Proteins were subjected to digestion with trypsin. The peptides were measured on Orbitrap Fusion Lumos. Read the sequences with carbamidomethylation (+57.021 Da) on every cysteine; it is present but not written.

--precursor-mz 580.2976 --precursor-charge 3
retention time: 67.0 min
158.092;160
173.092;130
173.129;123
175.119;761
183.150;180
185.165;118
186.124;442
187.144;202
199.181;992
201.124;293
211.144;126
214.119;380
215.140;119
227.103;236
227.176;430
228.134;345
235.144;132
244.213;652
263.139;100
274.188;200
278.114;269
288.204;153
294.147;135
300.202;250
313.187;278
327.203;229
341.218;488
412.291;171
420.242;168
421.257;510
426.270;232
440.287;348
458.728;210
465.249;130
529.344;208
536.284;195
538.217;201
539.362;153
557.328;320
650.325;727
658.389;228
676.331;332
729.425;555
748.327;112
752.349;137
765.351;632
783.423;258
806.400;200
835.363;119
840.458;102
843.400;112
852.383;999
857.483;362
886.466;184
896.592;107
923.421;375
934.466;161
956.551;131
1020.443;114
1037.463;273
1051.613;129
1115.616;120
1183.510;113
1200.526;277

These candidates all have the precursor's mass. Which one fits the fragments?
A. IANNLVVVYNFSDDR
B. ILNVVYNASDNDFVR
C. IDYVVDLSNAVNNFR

(B)
Matches (b and y ions) = 1 for A, 13 for B and 1 for C.

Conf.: confident
Matched peaks:
158.09,y1-NH3
175.12,y1
186.12,int NV-CO
199.18,a2
214.12,int NV
227.18,b2
228.13,int LN
235.14,int VY-CO
263.14,int VY
274.19,y2
278.11,int YN
313.19,int NVV
327.20,int LNV
341.22,b3
412.29,a4
421.26,y3
426.27,int LNVV
440.29,b4
536.28,y4
650.33,y5
748.33,y6-NH3
765.35,y6
835.36,y7-NH3
852.38,y7
923.42,y8
1020.44,y9-NH3
1037.46,y9
1183.51,y10-NH3
1200.53,y10
Probably co-isolated: DKTVIPEVQAEQLLR [z=3] - y2 288.20, y4 529.34, b5 557.33, y5 658.39, y6 729.43, b7 783.42, y7 857.48, y8 956.55